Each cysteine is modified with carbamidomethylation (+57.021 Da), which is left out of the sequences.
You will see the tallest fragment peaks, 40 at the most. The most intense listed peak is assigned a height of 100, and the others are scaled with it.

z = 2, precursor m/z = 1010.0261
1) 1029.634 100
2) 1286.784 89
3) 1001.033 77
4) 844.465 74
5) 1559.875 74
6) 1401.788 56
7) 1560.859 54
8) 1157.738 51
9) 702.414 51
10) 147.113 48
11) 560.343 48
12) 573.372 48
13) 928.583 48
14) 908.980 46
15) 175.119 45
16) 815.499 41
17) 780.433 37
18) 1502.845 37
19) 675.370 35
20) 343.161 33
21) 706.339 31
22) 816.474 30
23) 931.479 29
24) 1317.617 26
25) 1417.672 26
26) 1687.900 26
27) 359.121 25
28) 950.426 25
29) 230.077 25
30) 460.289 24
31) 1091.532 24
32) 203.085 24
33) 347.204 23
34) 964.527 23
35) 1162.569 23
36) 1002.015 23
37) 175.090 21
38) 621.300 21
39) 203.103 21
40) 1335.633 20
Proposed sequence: AMEGAGTDEKTLIEILATR
Confidence in the match: confident, 99%
Mods: none
Theoretical neutral mass: 2018.0354 Da
Precursor error: +1.1 ppm
Matched intensity: 64%
Observed mass: 2018.038 Da
Residues the ladder does not order: A1-M2, G4-A5, A17-T18
Peak identities:
a2+	175.090
y1+	175.119
b2+	203.085
y3+	347.204
y4+	460.289
y5+	573.372
y6+	702.414
y14++	780.433
y7+	815.499
y16++	844.465
y17++	908.980
y8+	928.583
parent-H2O++	1001.033
y9+	1029.634
y10+	1157.738
y11+	1286.784
b13+	1317.617
y12+	1401.788
y13+	1502.845
y14+	1559.875
y16+	1687.900

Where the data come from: The sample derives from Mus musculus. The protein sample was treated with trypsin for digestion. How were the spectra acquired? On Q Exactive HF, using HCD.